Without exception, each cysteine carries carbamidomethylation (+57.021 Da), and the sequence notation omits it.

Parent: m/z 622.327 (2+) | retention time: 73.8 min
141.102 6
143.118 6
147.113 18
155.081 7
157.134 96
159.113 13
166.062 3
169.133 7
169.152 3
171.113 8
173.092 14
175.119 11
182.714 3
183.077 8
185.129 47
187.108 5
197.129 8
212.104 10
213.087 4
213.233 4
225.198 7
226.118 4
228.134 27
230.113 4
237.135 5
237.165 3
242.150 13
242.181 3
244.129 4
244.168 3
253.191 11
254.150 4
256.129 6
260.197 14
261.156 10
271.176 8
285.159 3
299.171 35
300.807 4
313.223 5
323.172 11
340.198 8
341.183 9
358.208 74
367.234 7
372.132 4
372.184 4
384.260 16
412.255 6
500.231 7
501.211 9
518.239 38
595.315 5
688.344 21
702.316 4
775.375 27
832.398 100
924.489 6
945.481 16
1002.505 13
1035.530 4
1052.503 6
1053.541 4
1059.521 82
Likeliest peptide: ALGGLGSGICPNK [firm]
Modifications: only the fixed ones
Chemical formula: C52H90N16O17S
Calculated monoisotopic mass: 1242.6391 Da
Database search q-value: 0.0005
From protein: Carbamoyl-phosphate synthase [ammonia], mitochondrial (Cps1, P07756)
Residues: 591-603
Protein's organism: Rattus norvegicus
Measured neutral mass: 1242.639 Da
Fragment annotation: y1 (147.113); y2 (261.156); y3 (358.208); y4 (518.239); y6 (688.344); y7 (775.375); y8 (832.398); y9 (945.481); y10 (1002.505); y11 (1059.521); b2 (185.129); b3 (242.150); b4 (299.171); b5 (412.255); y2-NH3 (244.129); y3-H2O (340.198); y3-NH3 (341.183); y4-H2O (500.231); y4-NH3 (501.211); b8-H2O (595.315); a2 (157.134); a4 (271.176); a5 (384.260); internal LG-CO (143.118); internal LG (171.113); internal PN (212.104); internal LGG (228.134); internal CPN (372.132)

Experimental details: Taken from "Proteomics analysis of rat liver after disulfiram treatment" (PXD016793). The sample derives from Rattus norvegicus. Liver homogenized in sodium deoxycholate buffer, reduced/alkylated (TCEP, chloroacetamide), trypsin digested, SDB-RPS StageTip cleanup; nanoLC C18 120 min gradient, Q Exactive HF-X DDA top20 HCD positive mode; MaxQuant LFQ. Sample conditions: strain: Sprague-Dawley; material: liver; treatment: disulfiram; dose: 100 mg/kg body weight; medium: standard diet; time: 12 weeks. The protease used was trypsin. Which fragmentation method? HCD.